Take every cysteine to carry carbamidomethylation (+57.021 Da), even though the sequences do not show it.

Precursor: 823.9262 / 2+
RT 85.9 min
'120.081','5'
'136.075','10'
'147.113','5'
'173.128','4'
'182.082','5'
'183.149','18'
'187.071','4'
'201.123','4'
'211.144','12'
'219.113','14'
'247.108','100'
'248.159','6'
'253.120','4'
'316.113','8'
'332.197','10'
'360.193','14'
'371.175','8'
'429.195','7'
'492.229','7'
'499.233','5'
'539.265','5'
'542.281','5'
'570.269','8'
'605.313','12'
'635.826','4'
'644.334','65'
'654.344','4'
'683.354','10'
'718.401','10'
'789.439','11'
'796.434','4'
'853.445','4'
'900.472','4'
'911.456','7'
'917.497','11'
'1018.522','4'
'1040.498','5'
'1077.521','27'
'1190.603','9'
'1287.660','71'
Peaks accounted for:
b2 247.108
y11 1287.660
y11^2 644.334
y9 1077.521
internal-IP-28 183.149
b3 360.193
a2 219.113
internal-IP 211.144
y5 605.313
y8 917.497
y7 789.439
internal-PLCQAI 683.354
y6 718.401
Y immonium 136.075
a3 332.197
y10 1190.603
internal-PLCQA 570.269
internal-PLC 371.175
b8-18 911.456
y4 492.229
y2 248.159
internal-PLCQ 499.233
y1 147.113
y9^2 539.265
y8-17 900.472
y11-17^2 635.826
Top candidate: [Delta:H(2)C(2)]-YGIPLCQAILDETK
How sure: 85%
Calculated mass: 1645.8385 Da
Matched intensity: 87%

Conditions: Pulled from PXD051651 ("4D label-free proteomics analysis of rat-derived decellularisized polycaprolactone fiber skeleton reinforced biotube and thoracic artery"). The origin of the sample is Rattus norvegicus. Digestion: trypsin. Mass spectrometer Orbitrap Fusion, fragmentation HCD.